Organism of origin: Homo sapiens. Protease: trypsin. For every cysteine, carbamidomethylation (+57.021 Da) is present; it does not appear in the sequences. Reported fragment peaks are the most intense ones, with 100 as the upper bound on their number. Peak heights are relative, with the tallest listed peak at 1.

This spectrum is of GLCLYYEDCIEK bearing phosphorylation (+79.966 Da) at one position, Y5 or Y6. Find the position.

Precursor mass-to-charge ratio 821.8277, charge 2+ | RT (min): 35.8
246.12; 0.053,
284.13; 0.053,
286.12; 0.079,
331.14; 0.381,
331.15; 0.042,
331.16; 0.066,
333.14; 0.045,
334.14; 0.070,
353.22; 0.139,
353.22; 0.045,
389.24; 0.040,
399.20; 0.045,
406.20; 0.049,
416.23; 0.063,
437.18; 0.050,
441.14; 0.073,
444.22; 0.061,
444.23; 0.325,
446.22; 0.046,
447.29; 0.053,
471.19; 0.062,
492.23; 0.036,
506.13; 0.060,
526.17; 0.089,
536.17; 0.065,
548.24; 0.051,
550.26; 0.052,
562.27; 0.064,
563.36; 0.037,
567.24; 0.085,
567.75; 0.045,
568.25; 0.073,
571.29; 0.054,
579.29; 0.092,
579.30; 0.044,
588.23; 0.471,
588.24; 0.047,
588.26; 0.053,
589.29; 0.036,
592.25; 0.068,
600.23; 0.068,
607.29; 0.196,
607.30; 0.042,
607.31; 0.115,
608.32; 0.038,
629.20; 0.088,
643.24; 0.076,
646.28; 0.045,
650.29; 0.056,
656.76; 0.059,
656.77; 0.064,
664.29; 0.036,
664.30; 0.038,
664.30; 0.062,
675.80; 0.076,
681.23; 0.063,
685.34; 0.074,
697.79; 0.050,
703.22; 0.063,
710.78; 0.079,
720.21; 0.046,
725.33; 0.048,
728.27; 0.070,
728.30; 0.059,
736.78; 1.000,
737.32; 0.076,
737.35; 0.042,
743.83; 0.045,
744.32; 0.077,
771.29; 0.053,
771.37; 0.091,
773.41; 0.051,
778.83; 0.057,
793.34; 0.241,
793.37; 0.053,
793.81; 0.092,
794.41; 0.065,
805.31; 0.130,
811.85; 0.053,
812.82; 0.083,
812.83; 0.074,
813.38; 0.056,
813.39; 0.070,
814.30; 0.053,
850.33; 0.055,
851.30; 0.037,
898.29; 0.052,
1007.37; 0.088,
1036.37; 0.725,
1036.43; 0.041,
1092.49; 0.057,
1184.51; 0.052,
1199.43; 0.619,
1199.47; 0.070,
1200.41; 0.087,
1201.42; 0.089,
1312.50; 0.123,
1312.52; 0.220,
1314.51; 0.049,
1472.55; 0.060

The modification resides on Y6; written in full, GLCLYY(ph)EDCIEK. Modification at Y6 explains b5 at 607.29 and y7 at 1036.37; modification at Y5 does not.

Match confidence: 0.99
Interpreted peaks: y3 389.24; y5 664.30; y6 793.34; y7 1036.37; y8 1199.43; y8^2 600.23; y9 1312.52; y9^2 656.76; y10 1472.55; y10^2 736.78; b3 331.14; b4 444.23; b5 607.29; b6 850.33; y5-18 646.28; y10-17^2 728.27; p-18^2 812.82; internal CLY 437.18